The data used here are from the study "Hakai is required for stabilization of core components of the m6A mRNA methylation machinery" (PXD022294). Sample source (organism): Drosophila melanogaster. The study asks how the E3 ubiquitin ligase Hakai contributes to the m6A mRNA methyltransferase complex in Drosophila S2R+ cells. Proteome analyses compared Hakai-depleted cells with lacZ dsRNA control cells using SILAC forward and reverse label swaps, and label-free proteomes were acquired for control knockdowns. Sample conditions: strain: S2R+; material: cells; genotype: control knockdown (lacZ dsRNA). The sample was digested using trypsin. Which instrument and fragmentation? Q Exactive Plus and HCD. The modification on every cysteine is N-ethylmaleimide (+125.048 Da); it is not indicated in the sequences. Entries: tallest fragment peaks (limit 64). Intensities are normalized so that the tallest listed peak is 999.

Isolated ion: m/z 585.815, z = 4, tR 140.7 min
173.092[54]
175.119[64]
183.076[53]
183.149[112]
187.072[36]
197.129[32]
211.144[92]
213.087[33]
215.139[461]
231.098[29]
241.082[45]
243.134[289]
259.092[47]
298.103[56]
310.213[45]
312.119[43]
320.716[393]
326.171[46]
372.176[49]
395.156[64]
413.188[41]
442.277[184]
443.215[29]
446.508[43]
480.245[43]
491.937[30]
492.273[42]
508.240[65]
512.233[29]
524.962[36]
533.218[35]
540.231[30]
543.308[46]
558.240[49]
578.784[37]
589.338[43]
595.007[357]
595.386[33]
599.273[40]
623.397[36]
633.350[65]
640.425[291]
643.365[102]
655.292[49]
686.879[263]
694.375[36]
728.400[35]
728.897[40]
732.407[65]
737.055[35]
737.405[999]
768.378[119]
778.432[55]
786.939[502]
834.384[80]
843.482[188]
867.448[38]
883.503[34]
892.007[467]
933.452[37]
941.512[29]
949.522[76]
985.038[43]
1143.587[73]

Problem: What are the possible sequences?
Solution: LEEADPLVTSLSSDKDPVLRR
P(correct): 0.99

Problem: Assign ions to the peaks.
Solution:
  175.119 y_1
  183.149 PL-CO internal
  187.072 AD internal
  197.129 PV internal
  211.144 PL internal
  213.087 DP internal
  215.139 a_2
  231.098 EE-CO internal
  241.082 EE-H2O internal
  243.134 b_2
  259.092 EE internal
  310.213 PLV internal
  320.716 y_5++
  326.171 DPL internal
  372.176 b_3
  442.277 y_7++
  443.215 b_4
  491.937 y_13+++
  492.273 y_13+++ isotope
  524.962 y_14+++
  540.231 b_5-H2O
  543.308 y_9++
  558.240 b_5
  595.007 y_16+++
  623.397 y_5-NH3
  633.350 y_17+++
  640.425 y_5
  643.365 y_11++
  655.292 b_6
  686.879 y_12++
  728.400 y_13-H2O++
  728.897 y_13-NH3++
  737.405 y_13++
  768.378 b_7
  778.432 y_14-NH3++
  786.939 y_14++
  843.482 y_15++
  867.448 b_8
  892.007 y_16++
  949.522 y_17++
  985.038 y_18++

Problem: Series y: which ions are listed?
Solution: y1, y5, y7, y9, y11, y12, y13, y14, y15, y16, y17 and y18.